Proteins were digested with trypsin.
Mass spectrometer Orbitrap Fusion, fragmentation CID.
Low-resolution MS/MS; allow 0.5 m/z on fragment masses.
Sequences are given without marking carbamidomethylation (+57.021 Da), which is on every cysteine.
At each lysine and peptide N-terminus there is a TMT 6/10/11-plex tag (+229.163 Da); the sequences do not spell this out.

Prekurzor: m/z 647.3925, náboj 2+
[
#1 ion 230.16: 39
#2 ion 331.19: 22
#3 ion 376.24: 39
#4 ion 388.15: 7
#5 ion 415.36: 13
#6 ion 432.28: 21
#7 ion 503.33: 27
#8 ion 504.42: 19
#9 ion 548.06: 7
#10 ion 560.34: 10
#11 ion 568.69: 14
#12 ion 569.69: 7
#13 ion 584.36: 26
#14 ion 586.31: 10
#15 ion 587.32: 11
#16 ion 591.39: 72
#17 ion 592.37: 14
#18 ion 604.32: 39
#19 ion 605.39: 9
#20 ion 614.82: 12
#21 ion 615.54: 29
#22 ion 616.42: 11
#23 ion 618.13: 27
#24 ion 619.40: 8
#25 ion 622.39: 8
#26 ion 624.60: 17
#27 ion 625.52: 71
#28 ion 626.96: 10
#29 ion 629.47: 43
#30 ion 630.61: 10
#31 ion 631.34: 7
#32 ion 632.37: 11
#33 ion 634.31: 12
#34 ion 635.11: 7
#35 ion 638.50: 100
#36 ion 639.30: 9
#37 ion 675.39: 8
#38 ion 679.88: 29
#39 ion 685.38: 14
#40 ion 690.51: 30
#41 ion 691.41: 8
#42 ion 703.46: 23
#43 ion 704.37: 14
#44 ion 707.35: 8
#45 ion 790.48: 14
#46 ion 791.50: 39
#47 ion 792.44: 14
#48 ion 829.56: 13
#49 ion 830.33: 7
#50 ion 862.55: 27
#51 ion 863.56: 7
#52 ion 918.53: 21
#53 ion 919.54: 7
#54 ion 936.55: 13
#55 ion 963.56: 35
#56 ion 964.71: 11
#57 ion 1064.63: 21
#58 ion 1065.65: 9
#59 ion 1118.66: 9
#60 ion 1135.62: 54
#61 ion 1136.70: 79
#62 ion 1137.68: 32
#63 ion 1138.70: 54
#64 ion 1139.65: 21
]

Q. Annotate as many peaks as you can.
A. 376.24 y1 +K, 591.39 y3 +SQ, 690.51 y4 +V, 791.50 y5 +T, 862.55 y6 +A, 963.56 y7 +T, 331.19 b1 +T, 432.28 b2 +T, 503.33 b3 +A, 604.32 b4 +T, 703.46 b5 +V, 790.48 b6 +S, 918.53 b7 +Q, 586.31 b4-H2O, 685.38 b5-H2O, 675.39 a5, 638.50 precursor-H2O^2, 592.37 y3 isotope, 605.39 b4 isotope, 691.41 y4 isotope, 704.37 b5 isotope, 792.44 y5 isotope, 863.56 y6 isotope, 919.54 b7 isotope, 964.71 y7 isotope

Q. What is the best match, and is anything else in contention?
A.
1) TTATVSQK: 0.99